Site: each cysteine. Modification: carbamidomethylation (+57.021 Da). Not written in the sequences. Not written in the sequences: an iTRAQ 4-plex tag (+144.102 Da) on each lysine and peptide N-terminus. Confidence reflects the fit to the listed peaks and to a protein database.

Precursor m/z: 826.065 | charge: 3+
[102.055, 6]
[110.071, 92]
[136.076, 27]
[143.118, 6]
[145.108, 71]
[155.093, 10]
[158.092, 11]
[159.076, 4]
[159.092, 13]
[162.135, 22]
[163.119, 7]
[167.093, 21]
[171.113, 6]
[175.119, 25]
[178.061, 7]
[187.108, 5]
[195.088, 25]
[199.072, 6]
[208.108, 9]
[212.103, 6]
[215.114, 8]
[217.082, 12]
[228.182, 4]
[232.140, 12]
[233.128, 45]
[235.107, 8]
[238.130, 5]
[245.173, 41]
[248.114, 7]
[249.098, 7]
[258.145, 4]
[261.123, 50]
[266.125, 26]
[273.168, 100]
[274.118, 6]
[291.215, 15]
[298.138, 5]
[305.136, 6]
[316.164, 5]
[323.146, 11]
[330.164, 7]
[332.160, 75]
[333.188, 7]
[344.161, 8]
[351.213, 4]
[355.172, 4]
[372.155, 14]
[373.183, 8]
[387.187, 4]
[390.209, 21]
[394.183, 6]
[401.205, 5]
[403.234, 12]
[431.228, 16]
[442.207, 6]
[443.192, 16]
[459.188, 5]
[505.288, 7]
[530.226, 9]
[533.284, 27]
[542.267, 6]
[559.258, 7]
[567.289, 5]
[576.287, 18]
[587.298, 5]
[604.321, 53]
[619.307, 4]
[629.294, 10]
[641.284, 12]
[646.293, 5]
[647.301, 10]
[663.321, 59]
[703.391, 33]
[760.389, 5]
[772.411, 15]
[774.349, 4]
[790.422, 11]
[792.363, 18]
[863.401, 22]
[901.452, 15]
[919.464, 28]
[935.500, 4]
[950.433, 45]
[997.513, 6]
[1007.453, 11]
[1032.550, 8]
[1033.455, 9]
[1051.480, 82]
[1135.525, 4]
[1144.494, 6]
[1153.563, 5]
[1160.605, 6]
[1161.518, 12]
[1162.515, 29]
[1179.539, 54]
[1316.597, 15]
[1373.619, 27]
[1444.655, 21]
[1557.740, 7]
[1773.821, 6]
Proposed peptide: QPYAVSELAGHQTSAESWGTGR
Match probability: 0.90
Also possible: none found
Modified residues: only the fixed ones
Calculated mass: 2475.1900 Da
Intensity explained: 84%
Bond coverage: 20 of 21
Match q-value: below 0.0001
Measured neutral mass: 2475.173 Da
Matched peaks:
m/z 273.168: b1
m/z 110.071: immonium H
m/z 1051.480: y10
m/z 332.160: y6²⁺
m/z 145.108: tag ion
m/z 663.321: y6
m/z 1179.539: y11
m/z 604.321: b4
m/z 261.123: PY internal
m/z 950.433: y9
m/z 233.128: PY-CO internal
m/z 245.173: a1
m/z 703.391: b5
m/z 1162.515: y11-NH3
m/z 919.464: b7
m/z 136.076: immonium Y
m/z 533.284: b3
m/z 1373.619: y13
m/z 266.125: HQ internal
m/z 175.119: y1
m/z 195.088: GH internal
m/z 863.401: y8
m/z 390.209: y4
m/z 1444.655: y14
m/z 167.093: GH-CO internal
m/z 576.287: y5
m/z 792.363: y7
m/z 431.228: PYAV internal
m/z 772.411: b6-H2O
m/z 901.452: b7-H2O
m/z 1316.597: y12
m/z 159.092: immonium W
m/z 232.140: y2
m/z 1161.518: y11-H2O
m/z 217.082: SE internal
m/z 323.146: GHQ internal
m/z 158.092: y1-NH3
m/z 790.422: b6
m/z 647.301: PYAVSE internal
m/z 1032.550: b8
m/z 235.107: YA internal
m/z 373.183: y4-NH3
m/z 215.114: y2-NH3
m/z 1557.740: y15
m/z 330.164: SEL internal
m/z 333.188: y3
m/z 559.258: y5-NH3
m/z 505.288: a3
m/z 1773.821: y17
m/z 1160.605: b10
m/z 171.113: AV internal
m/z 102.055: immonium E
m/z 199.072: SE-H2O internal
m/z 394.183: AGHQ internal
m/z 274.118: SW internal
m/z 143.118: AV-CO internal
m/z 238.130: HQ-CO internal
m/z 587.298: b4-NH3
m/z 316.164: y3-NH3
m/z 401.205: SELA internal
m/z 646.293: y6-NH3
m/z 187.108: VS internal
m/z 258.145: AVS internal
m/z 387.187: AVSE internal
m/z 774.349: y7-H2O
m/z 159.076: SA internal

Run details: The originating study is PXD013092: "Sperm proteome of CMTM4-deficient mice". The sample is from Mus musculus. Recorded for this sample: material: sperm; itraq mix: Cmtm4 knockout and wild type. Digested with trypsin. The mass spectrometer used for acquisition was Q Exactive.